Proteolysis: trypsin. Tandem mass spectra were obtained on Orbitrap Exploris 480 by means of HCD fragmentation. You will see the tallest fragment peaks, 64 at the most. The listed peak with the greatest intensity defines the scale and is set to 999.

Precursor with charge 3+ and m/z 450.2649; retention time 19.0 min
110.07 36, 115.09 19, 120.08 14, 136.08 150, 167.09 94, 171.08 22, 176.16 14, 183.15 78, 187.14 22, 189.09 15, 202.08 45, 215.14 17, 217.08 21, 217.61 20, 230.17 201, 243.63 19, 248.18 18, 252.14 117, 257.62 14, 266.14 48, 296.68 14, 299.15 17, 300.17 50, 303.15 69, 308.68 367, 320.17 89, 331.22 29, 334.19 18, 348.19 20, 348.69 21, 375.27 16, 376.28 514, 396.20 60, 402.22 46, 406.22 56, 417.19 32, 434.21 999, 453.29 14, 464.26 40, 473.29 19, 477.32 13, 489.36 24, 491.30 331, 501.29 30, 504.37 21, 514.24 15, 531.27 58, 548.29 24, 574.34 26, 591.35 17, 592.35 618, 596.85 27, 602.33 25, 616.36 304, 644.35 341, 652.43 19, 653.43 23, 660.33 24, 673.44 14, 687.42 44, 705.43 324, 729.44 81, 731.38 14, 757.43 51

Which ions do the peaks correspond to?
y1 +K(+229.16) 376.28
y2 +D 491.30
y3 +T 592.35
y3++ 296.68
y4 +I 705.43
b2 +YR 320.17
b3 +N 434.21
b3++ 217.61
b4 +P 531.27
b4++ 266.14
b5 +I 644.35
b6 +I 757.43
y2-H2O 473.29
y3-H2O 574.34
y4-H2O 687.42
b2-NH3 303.15
b3-NH3 417.19
b4-NH3 514.24
b4-NH3++ 257.62
a3 406.22
a5 616.36
a6 729.44
int(IT-CO) 187.14
int(TD-CO) 189.09
int(IT) 215.14
int(TD) 217.08
immonium Y 136.08
tag ion 230.17

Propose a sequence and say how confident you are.
YRNPIITDK(+229.16) (99%)

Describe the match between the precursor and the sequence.
The mass error is +1.1 ppm, as the calculated m/z is 450.2644.

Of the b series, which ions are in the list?
b2, b3, b4, b5 and b6.

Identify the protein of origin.
Glutamine--fructose-6-phosphate aminotransferase [isomerizing] (glmS, A0A4U8VPR1, Chryseobacterium indologenes), residues 340 to 348 (other genes whose proteins hold it: 1).